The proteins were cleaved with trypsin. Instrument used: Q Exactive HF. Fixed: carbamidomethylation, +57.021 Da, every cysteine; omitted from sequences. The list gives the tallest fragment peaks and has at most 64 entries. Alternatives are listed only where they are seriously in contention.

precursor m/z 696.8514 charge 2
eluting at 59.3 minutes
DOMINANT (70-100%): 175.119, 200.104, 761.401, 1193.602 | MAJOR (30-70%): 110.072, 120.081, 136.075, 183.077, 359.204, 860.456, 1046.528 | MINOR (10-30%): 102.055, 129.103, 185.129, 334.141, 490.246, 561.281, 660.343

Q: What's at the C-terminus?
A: R = arginine.

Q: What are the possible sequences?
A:
1. AQFGEVTVAMPSR 99%

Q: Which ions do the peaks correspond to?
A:
- 175.119: y1+
- 359.204: y3+
- 490.246: y4+
- 561.281: y5+
- 660.343: y6+
- 761.401: y7+
- 860.456: y8+
- 1046.528: y10+
- 1193.602: y11+
- 200.104: b2+
- 183.077: b2-NH3+
- 334.141: int FGE
- 102.055: imm E
- 120.081: imm F